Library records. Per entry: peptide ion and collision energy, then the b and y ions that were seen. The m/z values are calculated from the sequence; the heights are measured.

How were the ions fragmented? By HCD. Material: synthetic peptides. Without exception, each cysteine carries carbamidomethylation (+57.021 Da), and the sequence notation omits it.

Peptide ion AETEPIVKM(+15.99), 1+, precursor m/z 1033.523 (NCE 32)
#1 166.053, 99 (y1)
#2 201.087, 200 (b2)
#3 294.148, 818 (y2)
#4 302.135, 173 (b3)
#5 393.217, 545 (y3)
#6 431.177, 319 (b4)
#7 528.230, 212 (b5)
#8 603.353, 999 (y5)
#9 641.314, 433 (b6)
#10 740.383, 426 (b7)
#11 833.444, 88 (y7)

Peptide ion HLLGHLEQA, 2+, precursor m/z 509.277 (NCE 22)
#1 218.114, 260 (y2)
#2 251.150, 203 (b2)
#3 347.156, 75 (y3)
#4 400.724, 270 (b7²⁺)
#5 464.754, 999 (b8²⁺)
#6 558.315, 112 (b5)
#7 671.399, 183 (b6)
#8 767.405, 316 (y7)
#9 800.441, 604 (b7)

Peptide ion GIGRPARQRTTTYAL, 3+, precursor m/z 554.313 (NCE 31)
#1 132.102, 999 (y1)
#2 171.113, 103 (b2)
#3 203.139, 678 (y2)
#4 354.717, 193 (b7²⁺)
#5 366.202, 34 (y3)
#6 384.235, 146 (b4)
#7 496.797, 106 (b9²⁺)
#8 555.307, 214 (y9²⁺)
#9 639.352, 557 (y11²⁺)
#10 729.900, 488 (b13²⁺)
#11 745.913, 91 (y13²⁺)
#12 765.418, 578 (b14²⁺)

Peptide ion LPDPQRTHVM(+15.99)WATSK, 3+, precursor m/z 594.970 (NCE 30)
#1 147.113, 216 (y1)
#2 211.144, 36 (b2)
#3 234.145, 92 (y2)
#4 326.171, 163 (b3)
#5 335.193, 26 (y3)
#6 473.249, 40 (b8²⁺)
#7 592.309, 31 (y5)
#8 724.859, 29 (b12²⁺)
#9 729.370, 999 (y12²⁺)
#10 739.344, 37 (y6)
#11 786.883, 296 (y13²⁺)
#12 835.409, 400 (y14²⁺)
#13 945.490, 48 (b8)

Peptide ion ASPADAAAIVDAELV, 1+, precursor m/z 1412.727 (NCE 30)
#1 442.193, 124 (b5)
#2 513.230, 244 (b6)
#3 584.267, 543 (b7)
#4 655.305, 999 (b8)
#5 768.389, 682 (b9)
#6 867.457, 167 (b10)
#7 982.484, 90 (b11)
#8 1053.521, 128 (b12)

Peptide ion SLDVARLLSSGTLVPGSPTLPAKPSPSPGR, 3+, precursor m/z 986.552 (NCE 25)
#1 175.119, 25 (y1)
#2 201.123, 34 (b2)
#3 316.150, 19 (b3)
#4 329.193, 18 (y3)
#5 413.233, 24 (y8²⁺)
#6 415.219, 23 (b4)
#7 497.277, 132 (y10²⁺)
#8 513.278, 26 (y5)
#9 553.819, 21 (y11²⁺)
#10 600.833, 143 (b12²⁺)
#11 642.357, 26 (b6)
#12 652.870, 179 (y13²⁺)
#13 657.375, 54 (b13²⁺)
#14 696.386, 58 (y14²⁺)
#15 697.363, 293 (y7)
#16 706.909, 62 (b14²⁺)
#17 755.435, 38 (b15²⁺)
#18 755.441, 38 (b7)
#19 773.423, 999 (y16²⁺)
#20 822.957, 81 (y17²⁺)
#21 825.458, 21 (y8)
#22 827.462, 15 (b17²⁺)
#23 868.525, 85 (b8)
#24 879.499, 21 (y18²⁺)
#25 896.495, 27 (y9)
#26 993.548, 399 (y10)
#27 1042.589, 29 (b10)
#28 1099.611, 23 (b11)
#29 1106.632, 26 (y11)
#30 1200.658, 134 (b12)
#31 1304.732, 190 (y13)
#32 1313.742, 193 (b13)
#33 1391.764, 18 (y14)
#34 1412.811, 508 (b14)
#35 1448.786, 28 (y15)
#36 1545.838, 482 (y16)
#37 1653.917, 34 (b17)
#38 1965.102, 19 (b20)

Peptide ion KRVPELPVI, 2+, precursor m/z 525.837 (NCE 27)
#1 132.102, 86 (y1)
#2 231.170, 27 (y2)
#3 285.203, 17 (b2)
#4 328.223, 433 (y3)
#5 362.229, 90 (b6²⁺)
#6 384.272, 29 (b3)
#7 410.756, 841 (b7²⁺)
#8 441.307, 27 (y4)
#9 460.290, 999 (b8²⁺)
#10 481.325, 13 (b4)
#11 610.367, 123 (b5)
#12 667.403, 16 (y6)
#13 723.451, 825 (b6)
#14 766.471, 8 (y7)
#15 820.504, 6 (b7)
#16 919.572, 154 (b8)
#17 922.572, 11 (y8)

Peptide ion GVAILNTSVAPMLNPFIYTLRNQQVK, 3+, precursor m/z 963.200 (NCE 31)
#1 147.113, 28 (y1)
#2 157.097, 170 (b2)
#3 228.134, 999 (b3)
#4 246.181, 39 (y2)
#5 341.218, 602 (b4)
#6 374.240, 23 (y3)
#7 454.302, 104 (b5)
#8 493.791, 7 (y8²⁺)
#9 502.298, 14 (y4)
#10 575.322, 11 (y9²⁺)
#11 616.341, 26 (y5)
#12 631.864, 9 (y10²⁺)
#13 669.393, 35 (b7)
#14 753.925, 109 (y12²⁺)
#15 756.425, 16 (b8)
#16 772.442, 39 (y6)
#17 810.946, 89 (y13²⁺)
#18 867.489, 68 (y14²⁺)
#19 885.526, 31 (y7)
#20 926.531, 9 (b10)
#21 933.009, 19 (y15²⁺)
#22 981.535, 689 (y16²⁺)
#23 986.574, 56 (y8)
#24 1017.054, 436 (y17²⁺)
#25 1066.588, 136 (y18²⁺)
#26 1110.104, 165 (y19²⁺)
#27 1149.637, 142 (y9)
#28 1160.628, 120 (y20²⁺)
#29 1217.649, 160 (y21²⁺)
#30 1262.722, 40 (y10)
#31 1274.191, 97 (y22²⁺)
#32 1409.790, 18 (y11)
#33 1506.843, 275 (y12)
#34 1620.886, 95 (y13)
#35 1733.970, 19 (y14)
#36 1962.063, 54 (y16)